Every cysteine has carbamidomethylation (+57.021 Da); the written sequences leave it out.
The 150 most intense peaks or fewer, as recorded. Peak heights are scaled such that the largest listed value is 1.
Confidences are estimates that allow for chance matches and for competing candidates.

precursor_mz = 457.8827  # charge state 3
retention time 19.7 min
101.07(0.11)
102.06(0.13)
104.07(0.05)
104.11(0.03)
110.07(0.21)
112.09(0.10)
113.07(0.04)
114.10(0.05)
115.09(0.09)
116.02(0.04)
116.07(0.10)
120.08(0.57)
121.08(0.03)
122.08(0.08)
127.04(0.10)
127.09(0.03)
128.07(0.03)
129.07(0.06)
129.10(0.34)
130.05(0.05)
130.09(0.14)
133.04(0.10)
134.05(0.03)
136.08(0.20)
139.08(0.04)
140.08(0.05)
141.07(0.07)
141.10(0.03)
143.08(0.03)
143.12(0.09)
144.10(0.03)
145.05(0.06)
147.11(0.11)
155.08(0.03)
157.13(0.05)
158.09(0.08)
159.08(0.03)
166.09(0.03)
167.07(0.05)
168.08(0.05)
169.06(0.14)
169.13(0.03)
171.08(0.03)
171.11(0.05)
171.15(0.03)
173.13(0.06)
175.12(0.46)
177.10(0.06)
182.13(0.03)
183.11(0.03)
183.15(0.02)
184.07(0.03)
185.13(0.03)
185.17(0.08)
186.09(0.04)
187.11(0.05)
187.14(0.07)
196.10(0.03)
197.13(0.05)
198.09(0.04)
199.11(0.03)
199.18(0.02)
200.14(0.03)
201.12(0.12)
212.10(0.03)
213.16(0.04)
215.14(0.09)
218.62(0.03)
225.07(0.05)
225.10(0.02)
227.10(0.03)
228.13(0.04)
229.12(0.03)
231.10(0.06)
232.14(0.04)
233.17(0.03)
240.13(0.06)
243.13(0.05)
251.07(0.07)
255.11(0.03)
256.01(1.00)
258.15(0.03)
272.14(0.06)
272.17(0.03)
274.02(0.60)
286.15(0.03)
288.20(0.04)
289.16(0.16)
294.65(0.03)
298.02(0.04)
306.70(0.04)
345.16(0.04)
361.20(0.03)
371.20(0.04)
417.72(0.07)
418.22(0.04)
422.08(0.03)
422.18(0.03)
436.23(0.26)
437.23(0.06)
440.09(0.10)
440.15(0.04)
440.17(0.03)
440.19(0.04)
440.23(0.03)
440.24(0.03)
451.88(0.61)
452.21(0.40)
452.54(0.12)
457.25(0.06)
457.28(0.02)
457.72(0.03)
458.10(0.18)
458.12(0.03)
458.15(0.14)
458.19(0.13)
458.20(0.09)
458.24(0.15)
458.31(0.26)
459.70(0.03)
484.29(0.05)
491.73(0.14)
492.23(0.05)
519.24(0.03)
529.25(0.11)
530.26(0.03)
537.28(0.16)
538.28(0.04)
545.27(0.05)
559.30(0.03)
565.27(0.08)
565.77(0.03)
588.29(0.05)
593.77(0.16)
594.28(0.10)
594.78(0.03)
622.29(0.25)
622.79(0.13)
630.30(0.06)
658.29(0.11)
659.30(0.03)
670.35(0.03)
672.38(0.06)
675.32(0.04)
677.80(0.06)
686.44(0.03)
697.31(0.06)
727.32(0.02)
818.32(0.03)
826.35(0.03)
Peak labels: {"175.12": "y1 +R", "289.16": "y2 +N", "436.23": "y3 +F", "218.62": "y3++", "537.28": "y4 +T", "697.31": "y5 +C", "826.35": "y6 +E", "491.73": "y7++ +R", "565.27": "y8++ +F", "593.77": "y9++ +G", "622.29": "y10++ +G", "186.09": "b2 +QG", "675.32": "b6", "272.14": "y2-NH3", "168.08": "b2-H2O", "169.06": "b2-NH3", "225.10": "b3-H2O", "529.25": "b5-NH3", "658.29": "b6-NH3", "818.32": "b7-NH3", "459.70": "b8-H2O++", "101.07": "a1", "158.09": "a2", "451.88": "parent-H2O+++", "361.20": "internal-GFR", "102.06": "immonium E", "112.09": "immonium R-NH3", "120.08": "immonium F", "133.04": "immonium C(cam)", "121.08": "immonium F isotope", "134.05": "immonium C(cam) isotope", "437.23": "y3 isotope", "452.21": "parent-H2O+++ isotope", "452.54": "parent-H2O+++ 2nd isotope", "492.23": "y7++ isotope", "530.26": "b5-NH3 isotope", "538.28": "y4 isotope", "565.77": "y8++ isotope", "594.28": "y9++ isotope", "594.78": "y9++ 2nd isotope", "622.79": "y10++ isotope", "659.30": "b6-NH3 isotope"}
Peptide: QGGFRECTFNR
How sure: confident
Competing matches: n/a
Chemical formula: C57H86N20O18S; Matched intensity: 40%; Bond coverage: 10 of 10; Observed mass: 1370.626 Da

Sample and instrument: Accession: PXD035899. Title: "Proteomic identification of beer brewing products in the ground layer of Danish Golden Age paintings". Recorded for this sample: material: painting ground layer (canvas). The protease here was trypsin. Mass spectrometer: Q Exactive HF. Fragmentation method: HCD.